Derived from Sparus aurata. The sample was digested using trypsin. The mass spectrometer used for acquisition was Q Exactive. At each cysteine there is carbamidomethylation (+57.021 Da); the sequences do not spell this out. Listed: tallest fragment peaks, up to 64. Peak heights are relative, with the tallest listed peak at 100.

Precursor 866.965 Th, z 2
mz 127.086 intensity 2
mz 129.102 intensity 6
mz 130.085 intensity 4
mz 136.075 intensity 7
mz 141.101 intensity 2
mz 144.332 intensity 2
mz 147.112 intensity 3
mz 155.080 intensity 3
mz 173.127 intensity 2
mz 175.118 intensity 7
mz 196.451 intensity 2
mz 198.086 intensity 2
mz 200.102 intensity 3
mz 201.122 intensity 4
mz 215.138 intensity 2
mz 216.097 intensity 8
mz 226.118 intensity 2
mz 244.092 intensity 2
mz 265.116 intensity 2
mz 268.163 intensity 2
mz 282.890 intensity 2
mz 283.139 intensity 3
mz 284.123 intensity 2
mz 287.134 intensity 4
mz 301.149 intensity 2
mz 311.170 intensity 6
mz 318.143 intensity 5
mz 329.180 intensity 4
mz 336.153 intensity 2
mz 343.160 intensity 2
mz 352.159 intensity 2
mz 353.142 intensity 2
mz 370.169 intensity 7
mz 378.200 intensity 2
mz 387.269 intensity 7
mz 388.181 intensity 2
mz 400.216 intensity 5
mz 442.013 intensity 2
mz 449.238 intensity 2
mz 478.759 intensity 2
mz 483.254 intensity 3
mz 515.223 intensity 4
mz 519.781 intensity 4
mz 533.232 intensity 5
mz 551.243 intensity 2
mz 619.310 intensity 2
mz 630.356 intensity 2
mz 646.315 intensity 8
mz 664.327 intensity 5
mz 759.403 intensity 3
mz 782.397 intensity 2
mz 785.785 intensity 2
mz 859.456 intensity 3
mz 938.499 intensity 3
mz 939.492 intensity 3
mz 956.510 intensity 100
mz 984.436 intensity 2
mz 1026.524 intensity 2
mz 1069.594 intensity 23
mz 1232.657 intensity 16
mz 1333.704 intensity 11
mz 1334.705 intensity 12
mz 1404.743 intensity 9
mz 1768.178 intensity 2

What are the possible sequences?
ISQATYIPTQQDVLR
Confidence: 0.99

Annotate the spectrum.
  175.118 y1
  387.269 y3
  630.356 y5
  859.456 y7
  956.510 y8
  478.759 y8 2+
  1069.594 y9
  1232.657 y10
  1333.704 y11
  1404.743 y12
  201.122 b2
  329.180 b3
  400.216 b4
  664.327 b6
  938.499 y8-H2O
  939.492 y8-NH3
  311.170 b3-H2O
  483.254 b5-H2O
  646.315 b6-H2O
  759.403 b7-H2O
  173.127 a2
  198.086 internal-SQ-H2O
  200.102 internal-QA
  216.097 internal-SQ
  244.092 internal-QD
  265.116 internal-TY
  283.139 internal-QAT-H2O
  287.134 internal-SQA
  301.149 internal-QAT
  318.143 internal-ATY-H2O
  336.153 internal-ATY
  343.160 internal-QDV
  378.200 internal-TYI
  388.181 internal-SQAT
  449.238 internal-ATYI
  136.075 immonium Y
  1334.705 y11 13C

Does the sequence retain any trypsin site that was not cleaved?
No missed sites.

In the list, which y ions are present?
y1, y3, y5, y7, y8, y9, y10, y11 and y12.